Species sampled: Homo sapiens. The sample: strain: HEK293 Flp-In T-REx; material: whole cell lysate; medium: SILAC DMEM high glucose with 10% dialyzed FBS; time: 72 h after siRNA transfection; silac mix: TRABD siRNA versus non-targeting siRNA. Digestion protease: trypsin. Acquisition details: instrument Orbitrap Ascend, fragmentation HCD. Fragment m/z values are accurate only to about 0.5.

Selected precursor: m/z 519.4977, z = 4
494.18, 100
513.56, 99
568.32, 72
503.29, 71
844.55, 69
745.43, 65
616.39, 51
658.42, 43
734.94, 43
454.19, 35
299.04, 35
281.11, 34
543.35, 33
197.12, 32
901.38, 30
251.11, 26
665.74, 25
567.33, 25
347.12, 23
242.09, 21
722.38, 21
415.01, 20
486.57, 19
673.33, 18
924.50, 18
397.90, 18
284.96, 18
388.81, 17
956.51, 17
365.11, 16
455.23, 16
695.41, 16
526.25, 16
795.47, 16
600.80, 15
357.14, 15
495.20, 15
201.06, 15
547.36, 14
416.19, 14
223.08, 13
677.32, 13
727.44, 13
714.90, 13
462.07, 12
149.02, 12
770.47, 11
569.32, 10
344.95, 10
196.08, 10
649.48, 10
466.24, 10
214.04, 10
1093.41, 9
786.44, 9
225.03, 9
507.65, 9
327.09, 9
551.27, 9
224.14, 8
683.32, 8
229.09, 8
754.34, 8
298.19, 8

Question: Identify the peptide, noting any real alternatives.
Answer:
- HLNEIDLFHC[Carbamidomethyl]IDPNDSK[Label:13C(6)15N(2)] | secure

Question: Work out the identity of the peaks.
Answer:
242.09,y2
357.14,y3
568.32,y5
683.32,y6
956.51,y8
1093.41,y9
547.36,y9++
677.32,y11++
734.94,y12++
251.11,b2
365.11,b3
494.18,b4
722.38,b6
754.34,b12++
503.29,b12+++
454.19,y4-NH3
347.12,b3-H2O
745.43,b12-H2O++
223.08,a2
466.24,a4
551.27,b9-H2O++ or y5-NH3
495.20,b4 13C
569.32,y5 13C

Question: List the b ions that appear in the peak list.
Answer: b2, b3, b4, b6 and b12.

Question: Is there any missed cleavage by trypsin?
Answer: Missed sites: 0.

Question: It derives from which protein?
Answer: Prostaglandin E synthase 3 (PTGES3, Q15185), residues 49 to 65.

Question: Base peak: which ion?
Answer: The ion b4 gives the peak at m/z 494.18; it corresponds to the first 4 residues (HLNE), charge 1+.